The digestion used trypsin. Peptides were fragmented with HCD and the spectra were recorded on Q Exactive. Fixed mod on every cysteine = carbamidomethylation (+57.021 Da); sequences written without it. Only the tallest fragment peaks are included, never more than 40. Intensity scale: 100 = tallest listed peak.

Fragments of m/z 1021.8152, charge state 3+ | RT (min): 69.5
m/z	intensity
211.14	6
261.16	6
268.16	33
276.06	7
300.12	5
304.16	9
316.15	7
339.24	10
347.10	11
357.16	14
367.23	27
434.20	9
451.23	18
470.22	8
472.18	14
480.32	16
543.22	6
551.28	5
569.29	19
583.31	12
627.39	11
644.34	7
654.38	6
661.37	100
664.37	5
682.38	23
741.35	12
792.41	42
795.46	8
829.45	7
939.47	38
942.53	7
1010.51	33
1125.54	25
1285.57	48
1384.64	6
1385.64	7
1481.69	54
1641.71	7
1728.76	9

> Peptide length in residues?
26 amino acid residues.

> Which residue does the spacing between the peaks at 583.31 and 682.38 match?
The residue matching the gap of 99.07 is valine (V), residue mass 99.07.

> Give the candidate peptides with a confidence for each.
SDIPVAVLFYTESCPVCDAFMPIFER
Match probability: 99%
Alternative assignments: none

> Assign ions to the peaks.
304.16: y2
451.23: y3
661.37: y5
792.41: y6
939.47: y7
1010.51: y8
1125.54: y9
1285.57: y10
1384.64: y11
1481.69: y12
741.35: y12^2+
1641.71: y13
1728.76: y14
316.15: b3
583.31: b6
682.38: b7
795.46: b8
942.53: b9
434.20: y3-17
644.34: y5-17
664.37: b7-18
654.38: a7
211.14: IP internal
261.16: LF internal
268.16: PVA internal
276.06: CD internal
347.10: CDA internal
357.16: CPV internal
367.23: PVAV internal
472.18: PVCD internal
480.32: PVAVL internal
543.22: PVCDA internal
627.39: PVAVLF internal
1385.64: y11 iso1

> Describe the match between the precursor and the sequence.
The calculated m/z is 1021.8149, so the error is +0.3 ppm.

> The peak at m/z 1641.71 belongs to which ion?
Peak m/z 1641.71 -> y13: the last 13 residues (CPVCDAFMPIFER), charge 1+.

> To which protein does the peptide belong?
Thioredoxin reductase (Cthe_1946, A3DGT5, Acetivibrio thermocellus), residues 20 to 45.

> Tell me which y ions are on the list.
y2, y3, y5, y6, y7, y8, y9, y10, y11, y12, y13 and y14.